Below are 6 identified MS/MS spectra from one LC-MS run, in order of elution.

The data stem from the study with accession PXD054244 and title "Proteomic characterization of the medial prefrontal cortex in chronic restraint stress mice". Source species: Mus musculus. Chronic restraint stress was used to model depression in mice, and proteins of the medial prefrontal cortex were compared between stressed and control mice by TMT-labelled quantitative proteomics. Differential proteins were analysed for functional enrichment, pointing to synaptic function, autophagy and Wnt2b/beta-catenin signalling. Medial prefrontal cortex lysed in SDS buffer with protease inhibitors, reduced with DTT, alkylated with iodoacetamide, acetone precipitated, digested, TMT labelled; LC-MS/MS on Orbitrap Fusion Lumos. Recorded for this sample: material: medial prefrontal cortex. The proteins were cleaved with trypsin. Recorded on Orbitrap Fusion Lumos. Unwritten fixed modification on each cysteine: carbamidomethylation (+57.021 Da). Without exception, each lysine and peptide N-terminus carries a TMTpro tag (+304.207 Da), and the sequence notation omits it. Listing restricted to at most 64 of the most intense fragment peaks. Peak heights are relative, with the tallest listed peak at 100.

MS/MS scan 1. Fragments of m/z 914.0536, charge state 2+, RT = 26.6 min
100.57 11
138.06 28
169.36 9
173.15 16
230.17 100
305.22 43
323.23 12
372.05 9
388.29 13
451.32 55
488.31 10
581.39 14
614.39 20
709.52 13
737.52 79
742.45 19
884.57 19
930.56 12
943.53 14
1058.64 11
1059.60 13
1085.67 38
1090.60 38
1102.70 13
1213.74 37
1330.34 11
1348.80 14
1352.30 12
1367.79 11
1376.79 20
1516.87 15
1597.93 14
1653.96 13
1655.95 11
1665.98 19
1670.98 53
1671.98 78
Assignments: 451.32 y1 | 614.39 y2 | 742.45 y3 | 943.53 y5 | 1090.60 y6 | 737.52 b1 | 1085.67 b4 | 1213.74 b5 | 1376.79 b6 | 709.52 a1 | 1348.80 a6 | 305.22 whole tag
Interpretation: KFSNQYK - 99%
Backbone bonds with an ion: 5 of 6
Organism: Mus musculus
Order not shown by the fragments: S3-N4

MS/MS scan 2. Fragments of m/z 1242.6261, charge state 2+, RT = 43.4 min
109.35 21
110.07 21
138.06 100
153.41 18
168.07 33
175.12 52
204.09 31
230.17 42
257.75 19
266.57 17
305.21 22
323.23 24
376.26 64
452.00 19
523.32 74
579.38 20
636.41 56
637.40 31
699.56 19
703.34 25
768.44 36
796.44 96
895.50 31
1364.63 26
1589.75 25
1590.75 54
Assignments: 175.12 y1 | 703.34 y6 | 1589.75 y15 | 376.26 b1 | 523.32 b2 | 636.41 b3 | 796.44 b4
Interpretation: AFLCVPEGTSSTLNPTQSDR - 90%
Backbone bonds with an ion: 7 of 19
Order not shown by the fragments: P6-N14, P15-D19

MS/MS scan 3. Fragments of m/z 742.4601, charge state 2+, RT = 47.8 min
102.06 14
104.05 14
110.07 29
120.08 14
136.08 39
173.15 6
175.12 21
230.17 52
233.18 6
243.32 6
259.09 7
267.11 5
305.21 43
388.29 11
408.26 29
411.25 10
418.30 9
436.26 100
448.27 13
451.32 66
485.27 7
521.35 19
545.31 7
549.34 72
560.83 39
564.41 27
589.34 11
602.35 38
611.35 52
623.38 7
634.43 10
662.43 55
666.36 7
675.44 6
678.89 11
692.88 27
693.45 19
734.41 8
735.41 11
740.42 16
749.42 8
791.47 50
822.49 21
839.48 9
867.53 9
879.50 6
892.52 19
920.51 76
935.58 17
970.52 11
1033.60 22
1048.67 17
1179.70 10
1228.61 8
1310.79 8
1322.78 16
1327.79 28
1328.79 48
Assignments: 451.32 y1 | 564.41 y2 | 693.45 y3 | 822.49 y4 | 935.58 y5 | 1048.67 y6 | 436.26 b1 | 549.34 b2 | 662.43 b3 | 791.47 b4 | 920.51 b5 | 1033.60 b6 | 675.44 y3-H2O | 408.26 a1 | 521.35 a2 | 634.43 a3 | 892.52 a5 | 259.09 int(EE) | 102.06 imm(E) | 104.05 imm(M) | 305.21 whole tag
Interpretation: MLLEEIK - 99%
Backbone bonds with an ion: 6 of 6
Organism: Mus musculus
Order not shown by the fragments: none

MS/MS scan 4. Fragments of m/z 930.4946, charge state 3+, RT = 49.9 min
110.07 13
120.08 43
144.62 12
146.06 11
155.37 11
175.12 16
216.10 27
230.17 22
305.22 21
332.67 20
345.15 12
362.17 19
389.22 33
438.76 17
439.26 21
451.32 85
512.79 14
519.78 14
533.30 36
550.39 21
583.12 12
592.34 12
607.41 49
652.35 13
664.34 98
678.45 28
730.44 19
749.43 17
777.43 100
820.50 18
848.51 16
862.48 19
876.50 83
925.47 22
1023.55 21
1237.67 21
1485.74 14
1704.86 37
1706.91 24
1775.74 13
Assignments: 451.32 y1 | 550.39 y2 | 607.41 y3 | 678.45 y4 | 533.30 b3 | 664.34 b4 | 777.43 b5 | 876.50 b6 | 1237.67 b9 | 438.76 y6-H2O²⁺ | 439.26 y6-NH3²⁺ | 749.43 a5 | 848.51 a6 | 216.10 int(NT) | 362.17 int(FVD) | 120.08 imm(F) | 305.22 whole tag
Interpretation: GGNMLVFVDVENTNTSEAGVK - 99%
Backbone bonds with an ion: 9 of 20
Organism: Mus musculus
Order not shown by the fragments: G1-N3, F7-D9, V10-E17

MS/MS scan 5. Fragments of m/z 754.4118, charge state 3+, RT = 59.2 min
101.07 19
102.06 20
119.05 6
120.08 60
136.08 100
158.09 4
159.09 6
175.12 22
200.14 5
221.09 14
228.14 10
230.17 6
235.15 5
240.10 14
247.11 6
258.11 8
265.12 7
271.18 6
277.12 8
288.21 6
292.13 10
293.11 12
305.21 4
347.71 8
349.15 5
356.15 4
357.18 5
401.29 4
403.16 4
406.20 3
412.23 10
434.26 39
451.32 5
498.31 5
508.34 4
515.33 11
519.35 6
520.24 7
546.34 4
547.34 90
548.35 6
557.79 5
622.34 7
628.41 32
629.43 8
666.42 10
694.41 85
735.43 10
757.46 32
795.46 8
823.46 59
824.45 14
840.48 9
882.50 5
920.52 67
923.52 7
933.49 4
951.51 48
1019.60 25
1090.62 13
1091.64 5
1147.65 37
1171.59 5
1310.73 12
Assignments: 175.12 y1 | 288.21 y2 | 401.29 y3 | 515.33 y4 | 628.41 y5 | 757.46 y6 | 920.52 y7 | 1019.60 y8 | 1090.62 y9 | 1147.65 y10 | 434.26 b1 | 547.34 b2 | 694.41 b3 | 823.46 b4 | 951.51 b5 | 1171.59 b7 | 158.09 y1-NH3 | 271.18 y2-NH3 | 498.31 y4-NH3 | 519.35 a2 | 666.42 a3 | 795.46 a4 | 923.52 a5 | 200.14 int(IN-CO) | 221.09 int(YG) | 228.14 int(IN) | 240.10 int(EQ-H2O) | 258.11 int(EQ) | 265.12 int(YE-CO) | 277.12 int(FE) | 292.13 int(QY) | 293.11 int(YE) | 349.15 int(QYG) | 357.18 int(EIN) | 406.20 int(YEI) | 520.24 int(YEIN) | 101.07 imm(Q) | 102.06 imm(E) | 120.08 imm(F) | 136.08 imm(Y) | 305.21 whole tag
Interpretation: ELFEQYGAVYEINILR - 99%
Backbone bonds with an ion: 15 of 15
Organism: Mus musculus
Order not shown by the fragments: none

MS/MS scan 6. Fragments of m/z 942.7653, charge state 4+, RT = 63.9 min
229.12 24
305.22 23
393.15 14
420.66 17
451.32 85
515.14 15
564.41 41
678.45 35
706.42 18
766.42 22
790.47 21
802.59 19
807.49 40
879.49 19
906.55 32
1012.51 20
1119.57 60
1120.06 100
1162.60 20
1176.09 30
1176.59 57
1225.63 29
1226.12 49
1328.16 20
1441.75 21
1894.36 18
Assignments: 451.32 y1 | 564.41 y2 | 678.45 y3 | 807.49 y4 | 906.55 y5 | 879.49 b5 | 1119.57 b19²⁺ | 1176.09 b20²⁺ | 1225.63 b21²⁺ | 790.47 y4-NH3 | 229.12 int(DL) | 305.22 whole tag | 1120.06 b19²⁺ M+1 | 1176.59 b20²⁺ M+1 | 1226.12 b21²⁺ M+1
Interpretation: TLSCLSTSTDAASVVHSTDLVVEAIVENLK - 90%
Backbone bonds with an ion: 9 of 29
Organism: Mus musculus
Order not shown by the fragments: T1-L5, S6-D19, V22-I25